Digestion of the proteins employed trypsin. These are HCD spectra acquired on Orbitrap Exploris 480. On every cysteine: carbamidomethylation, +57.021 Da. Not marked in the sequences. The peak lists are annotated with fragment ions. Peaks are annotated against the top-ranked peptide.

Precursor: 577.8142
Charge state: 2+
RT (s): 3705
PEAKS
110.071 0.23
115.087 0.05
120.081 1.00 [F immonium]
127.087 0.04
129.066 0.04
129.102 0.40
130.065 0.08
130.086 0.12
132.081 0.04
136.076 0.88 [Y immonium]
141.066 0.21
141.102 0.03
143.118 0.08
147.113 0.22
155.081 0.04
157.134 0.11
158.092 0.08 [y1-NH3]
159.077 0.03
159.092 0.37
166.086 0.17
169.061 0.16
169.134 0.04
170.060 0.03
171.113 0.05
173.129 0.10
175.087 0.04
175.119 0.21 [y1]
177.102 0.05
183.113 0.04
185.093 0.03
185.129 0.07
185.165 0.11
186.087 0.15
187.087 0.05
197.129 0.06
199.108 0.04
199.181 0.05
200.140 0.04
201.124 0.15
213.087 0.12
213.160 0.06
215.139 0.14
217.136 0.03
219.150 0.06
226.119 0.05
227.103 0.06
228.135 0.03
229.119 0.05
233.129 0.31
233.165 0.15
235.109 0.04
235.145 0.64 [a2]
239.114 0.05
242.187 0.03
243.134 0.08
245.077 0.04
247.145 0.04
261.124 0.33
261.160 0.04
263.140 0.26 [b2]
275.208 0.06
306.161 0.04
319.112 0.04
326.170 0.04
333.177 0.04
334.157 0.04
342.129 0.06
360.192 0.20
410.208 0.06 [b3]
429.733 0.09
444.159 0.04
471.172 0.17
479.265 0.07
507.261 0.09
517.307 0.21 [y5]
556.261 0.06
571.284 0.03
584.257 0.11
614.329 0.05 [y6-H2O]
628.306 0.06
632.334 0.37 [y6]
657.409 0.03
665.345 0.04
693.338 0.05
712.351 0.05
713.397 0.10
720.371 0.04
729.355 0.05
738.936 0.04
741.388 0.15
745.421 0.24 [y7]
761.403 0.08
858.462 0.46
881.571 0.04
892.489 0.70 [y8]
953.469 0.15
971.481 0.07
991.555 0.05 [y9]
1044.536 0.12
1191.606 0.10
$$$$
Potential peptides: {"YVFIDTAGLR": "99%"}
Chemical formula: C54H83N13O15
Calculated monoisotopic mass: 1153.6132 Da
Precursor error: +0.6 ppm
Matched intensity: 37%
Cleavages seen: 6 of 9
Measured neutral mass: 1153.614 Da
Stretches of unproven order: T6-L9